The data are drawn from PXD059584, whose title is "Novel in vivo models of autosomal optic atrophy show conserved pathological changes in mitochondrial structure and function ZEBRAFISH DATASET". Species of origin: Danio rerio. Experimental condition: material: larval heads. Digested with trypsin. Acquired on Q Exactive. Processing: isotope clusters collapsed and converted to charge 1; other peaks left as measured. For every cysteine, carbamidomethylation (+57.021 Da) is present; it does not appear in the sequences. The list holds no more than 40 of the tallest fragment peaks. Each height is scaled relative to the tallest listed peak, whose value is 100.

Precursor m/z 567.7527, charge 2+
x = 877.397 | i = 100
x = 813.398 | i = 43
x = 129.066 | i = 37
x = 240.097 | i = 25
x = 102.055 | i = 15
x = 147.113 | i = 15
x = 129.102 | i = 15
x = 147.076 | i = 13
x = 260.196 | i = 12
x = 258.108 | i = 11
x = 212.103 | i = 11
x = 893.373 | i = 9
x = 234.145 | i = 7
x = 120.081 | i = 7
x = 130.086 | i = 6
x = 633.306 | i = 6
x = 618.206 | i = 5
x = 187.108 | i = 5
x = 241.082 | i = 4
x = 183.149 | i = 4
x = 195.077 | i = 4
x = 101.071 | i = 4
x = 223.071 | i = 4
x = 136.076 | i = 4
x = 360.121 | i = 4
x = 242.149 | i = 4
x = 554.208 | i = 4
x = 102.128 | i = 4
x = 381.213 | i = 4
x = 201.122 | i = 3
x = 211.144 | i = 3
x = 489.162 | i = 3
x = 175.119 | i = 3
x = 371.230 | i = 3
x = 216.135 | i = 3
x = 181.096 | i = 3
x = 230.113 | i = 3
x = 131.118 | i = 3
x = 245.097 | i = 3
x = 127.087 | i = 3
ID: EQPM(+15.99)DEELK - confident
Modifications: oxidation on M4; Chemical formula: C46H75N11O20S; Precursor mass error: -0.2 ppm; Residues the ladder does not order: E1-Q2, P3-M4, D5-E7
Assigned peaks: 147.113 [y1], 260.196 [y2], 633.306 [y5], 877.397 [y7], 258.108 [b2], 129.102 [y1-H2O], 130.086 [y1-NH3], 371.230 [y3-H2O], 813.398 [y7-CH4SO], 240.097 [b2-H2O], 241.082 [b2-NH3], 102.055 [a1], 230.113 [a2], 245.097 [int. PM(+15.99)], 360.121 [int. PM(+15.99)D], 489.162 [int. PM(+15.99)DE], 618.206 [int. PM(+15.99)DEE], 101.071 [immonium Q]